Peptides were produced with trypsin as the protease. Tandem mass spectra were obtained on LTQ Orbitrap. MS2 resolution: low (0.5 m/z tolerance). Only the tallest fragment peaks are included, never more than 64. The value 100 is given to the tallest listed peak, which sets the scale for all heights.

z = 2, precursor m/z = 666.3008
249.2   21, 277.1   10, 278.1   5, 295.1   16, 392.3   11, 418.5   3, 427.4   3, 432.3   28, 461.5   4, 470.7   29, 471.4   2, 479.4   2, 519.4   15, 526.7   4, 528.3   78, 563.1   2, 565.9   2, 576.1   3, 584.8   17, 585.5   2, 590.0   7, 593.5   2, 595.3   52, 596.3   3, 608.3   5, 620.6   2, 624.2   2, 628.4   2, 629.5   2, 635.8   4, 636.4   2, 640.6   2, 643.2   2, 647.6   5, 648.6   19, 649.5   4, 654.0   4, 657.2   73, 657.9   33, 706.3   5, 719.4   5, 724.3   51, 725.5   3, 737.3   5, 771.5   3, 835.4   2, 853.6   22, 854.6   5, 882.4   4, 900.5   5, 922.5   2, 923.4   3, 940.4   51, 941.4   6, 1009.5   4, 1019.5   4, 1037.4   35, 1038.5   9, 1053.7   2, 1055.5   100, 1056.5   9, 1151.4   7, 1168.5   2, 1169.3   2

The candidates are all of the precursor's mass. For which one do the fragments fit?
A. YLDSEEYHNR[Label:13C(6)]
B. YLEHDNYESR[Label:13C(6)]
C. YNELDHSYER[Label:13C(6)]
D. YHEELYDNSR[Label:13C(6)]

Answer: A
Counting the matched b and y ions gives 22 for A, 8 for B, 6 for C and 6 for D.

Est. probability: 99%
Fragment annotation: 249.2 a2; 277.1 b2; 295.1 y2; 392.3 b3; 427.4 y6++; 432.3 y3; 470.7 y7++; 519.4 b8++ or y8-H2O++; 528.3 y8++; 584.8 y9++; 595.3 y4; 596.3 y4 iso1; 608.3 b5; 657.2 prec-H2O++; 706.3 y5-H2O; 719.4 b6-H2O; 724.3 y5; 725.5 y5 iso1; 737.3 b6; 835.4 y6-H2O; 853.6 y6; 854.6 y6 iso1; 882.4 b7-H2O; 900.5 b7; 922.5 y7-H2O; 923.4 y7-NH3; 940.4 y7; 941.4 y7 iso1; 1019.5 b8-H2O; 1037.4 b8; 1038.5 b8 iso1; 1055.5 y8; 1056.5 y8 iso1; 1151.4 b9; 1168.5 y9